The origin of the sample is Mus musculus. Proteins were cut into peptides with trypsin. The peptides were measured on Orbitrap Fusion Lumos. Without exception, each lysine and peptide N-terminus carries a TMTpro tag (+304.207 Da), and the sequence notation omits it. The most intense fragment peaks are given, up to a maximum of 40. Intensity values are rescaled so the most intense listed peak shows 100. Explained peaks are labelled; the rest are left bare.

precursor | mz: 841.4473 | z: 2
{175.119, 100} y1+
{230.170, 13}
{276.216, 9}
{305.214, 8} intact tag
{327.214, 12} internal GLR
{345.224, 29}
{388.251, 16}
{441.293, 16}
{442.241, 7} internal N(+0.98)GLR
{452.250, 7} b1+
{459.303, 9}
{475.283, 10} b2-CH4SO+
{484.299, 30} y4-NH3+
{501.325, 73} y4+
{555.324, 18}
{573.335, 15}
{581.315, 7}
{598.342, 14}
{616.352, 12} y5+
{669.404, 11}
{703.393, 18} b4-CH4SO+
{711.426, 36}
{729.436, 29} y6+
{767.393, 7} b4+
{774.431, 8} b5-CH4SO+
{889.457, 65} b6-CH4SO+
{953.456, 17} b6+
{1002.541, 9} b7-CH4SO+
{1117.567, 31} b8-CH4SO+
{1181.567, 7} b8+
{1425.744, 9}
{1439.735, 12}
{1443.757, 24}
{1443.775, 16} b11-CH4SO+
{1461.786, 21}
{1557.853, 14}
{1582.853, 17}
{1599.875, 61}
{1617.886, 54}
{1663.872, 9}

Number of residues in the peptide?
Residue count: 12.

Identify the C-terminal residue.
R = arginine.

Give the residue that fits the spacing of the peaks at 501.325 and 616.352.
Subtraction gives 115.027, which matches the residue mass of asparagine (N) with deamidation (115.027).

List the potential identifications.
1) M(+15.99)SVEADIN(+0.98)GLRR, confident, 98%

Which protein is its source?
Keratin, type I cytoskeletal 14 (Krt14, Q61781), residues 218 to 229; the same sequence is also encoded elsewhere (other genes: 3).

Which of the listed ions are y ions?
y1, y4, y5 and y6.

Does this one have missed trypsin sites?
The sequence shows 1: after R11.

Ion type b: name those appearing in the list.
b1, b4, b6 and b8.